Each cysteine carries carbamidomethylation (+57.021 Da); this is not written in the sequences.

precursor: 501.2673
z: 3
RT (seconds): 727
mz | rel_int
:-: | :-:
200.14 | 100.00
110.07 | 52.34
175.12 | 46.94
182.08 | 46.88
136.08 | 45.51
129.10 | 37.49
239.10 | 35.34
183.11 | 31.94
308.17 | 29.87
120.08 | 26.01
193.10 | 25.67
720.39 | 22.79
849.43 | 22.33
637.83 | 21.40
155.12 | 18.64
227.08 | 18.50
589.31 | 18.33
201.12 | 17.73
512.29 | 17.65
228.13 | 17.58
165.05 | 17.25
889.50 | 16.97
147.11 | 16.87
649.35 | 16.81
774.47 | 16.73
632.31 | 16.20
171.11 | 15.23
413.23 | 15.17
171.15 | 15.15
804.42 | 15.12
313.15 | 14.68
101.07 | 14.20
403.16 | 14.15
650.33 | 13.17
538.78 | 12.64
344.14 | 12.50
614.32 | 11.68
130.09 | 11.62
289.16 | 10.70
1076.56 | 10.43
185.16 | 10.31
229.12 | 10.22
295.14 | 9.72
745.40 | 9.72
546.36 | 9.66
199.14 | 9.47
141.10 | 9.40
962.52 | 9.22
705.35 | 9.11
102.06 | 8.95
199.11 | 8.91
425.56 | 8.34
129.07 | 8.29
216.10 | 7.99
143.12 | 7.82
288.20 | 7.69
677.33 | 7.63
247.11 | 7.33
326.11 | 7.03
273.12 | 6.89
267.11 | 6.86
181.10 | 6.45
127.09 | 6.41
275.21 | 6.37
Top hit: NLPTNLEAHVTHR (near certain, 99%)
PTMs: none | Molecular formula: C64H104N22O20 | Monoisotopic mass: 1500.7797 Da | Error: +0.2 ppm | Intensity explained: 40% | From protein: Translation initiation factor RLI1 (RLI1, Q03195) | Measured neutral mass: 1500.780 Da | Peptide ends: one end was not made by the enzyme | Order not shown by the fragments: N1-L2, T11-H12
Interpreted peaks: 102.06 (E immonium) | 110.07 (H immonium) | 175.12 (y1) | 200.14 (a2) | 228.13 (b2) | 295.14 (int PTN-H2O) | 308.17 (int AHV) | 313.15 (int PTN) | 413.23 (y3) | 425.56 (y11^3+) | 512.29 (y4) | 538.78 (y9^2+) | 589.31 (y10^2+) | 637.83 (y11^2+) | 649.35 (y5) | 720.39 (y6) | 849.43 (y7) | 962.52 (y8) | 1076.56 (y9)

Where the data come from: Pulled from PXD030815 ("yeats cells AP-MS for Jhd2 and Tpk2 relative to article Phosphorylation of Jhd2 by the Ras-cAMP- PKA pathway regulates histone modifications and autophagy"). Species sampled: Saccharomyces cerevisiae. Experimental condition: material: affinity-purified protein complexes from cell lysate; medium: YPD rich medium; time: grown to OD600 1.0; extract: anti-FLAG or IgG bead affinity purification, on-bead trypsin digest. Protease: trypsin. Acquired on Q Exactive HF with HCD.